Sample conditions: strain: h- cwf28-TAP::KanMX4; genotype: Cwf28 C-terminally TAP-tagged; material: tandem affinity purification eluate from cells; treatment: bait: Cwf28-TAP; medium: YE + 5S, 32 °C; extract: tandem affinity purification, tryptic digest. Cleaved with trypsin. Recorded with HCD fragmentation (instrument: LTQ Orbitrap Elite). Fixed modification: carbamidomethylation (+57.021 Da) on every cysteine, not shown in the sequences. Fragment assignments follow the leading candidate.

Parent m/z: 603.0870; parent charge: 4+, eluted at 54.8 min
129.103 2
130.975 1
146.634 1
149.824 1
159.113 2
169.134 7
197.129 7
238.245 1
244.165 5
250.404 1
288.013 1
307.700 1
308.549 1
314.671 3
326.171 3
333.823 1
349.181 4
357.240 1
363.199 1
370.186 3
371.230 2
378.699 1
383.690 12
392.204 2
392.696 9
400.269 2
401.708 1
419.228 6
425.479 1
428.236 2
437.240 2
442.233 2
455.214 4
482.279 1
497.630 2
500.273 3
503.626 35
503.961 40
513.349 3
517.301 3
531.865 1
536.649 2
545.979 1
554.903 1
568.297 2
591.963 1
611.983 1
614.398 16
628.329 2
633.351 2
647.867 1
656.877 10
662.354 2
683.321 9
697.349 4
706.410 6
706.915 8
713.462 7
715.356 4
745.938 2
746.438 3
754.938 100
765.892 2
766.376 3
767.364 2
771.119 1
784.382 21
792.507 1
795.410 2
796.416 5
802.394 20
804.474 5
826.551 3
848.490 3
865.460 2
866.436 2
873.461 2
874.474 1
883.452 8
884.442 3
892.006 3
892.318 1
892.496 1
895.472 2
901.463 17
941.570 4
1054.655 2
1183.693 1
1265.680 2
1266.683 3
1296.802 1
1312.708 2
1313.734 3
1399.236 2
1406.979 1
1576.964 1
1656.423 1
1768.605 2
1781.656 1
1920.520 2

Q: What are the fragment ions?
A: y1-H2O (129.103), VP-CO internal (169.134), VP internal (197.129), y2 (244.165), y5 2+ (307.700), b5 2+ (314.671), PVE internal (326.171), b6-H2O 2+ (349.181), y6 2+ (357.240), b3 (371.230), b7-H2O 2+ (392.696), y3 (400.269), b7 2+ (401.708), b8-H2O 2+ (442.233), PVEE internal (455.214), b4 (500.273), y13 3+ (503.626), y13 3+ isotope (503.961), y4 (513.349), y14 3+ (536.649), PVEEL internal (568.297), y5 (614.398), b5 (628.329), y11-H2O 2+ (647.867), y11 2+ (656.877), PVEELD internal (683.321), b6-H2O (697.349), y12 2+ (706.410), y12 2+ isotope (706.915), y6 (713.462), b6 (715.356), y13-H2O 2+ (745.938), y13-NH3 2+ (746.438), y13 2+ (754.938), b7-H2O (784.382), b7 (802.394), y14 2+ (804.474), y7 (826.551), a8 (873.461), b8-H2O (883.452), b8-NH3 (884.442), b8 (901.463), y8 (941.570), y9 (1054.655), y10 (1183.693)

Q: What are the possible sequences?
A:
  KIEEQSSVPVEELDLVTLRPK | confident

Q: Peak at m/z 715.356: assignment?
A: m/z 715.356 is labelled b6, which refers to the first 6 residues (KIEEQS), charge 1+.

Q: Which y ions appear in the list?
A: y2, y3, y4, y5, y6, y7, y8, y9, y10, y11, y12, y13 and y14.

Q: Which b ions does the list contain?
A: b3, b4, b5, b6, b7 and b8.

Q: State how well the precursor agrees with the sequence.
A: Calculated m/z: 603.0863; error: +1.1 ppm.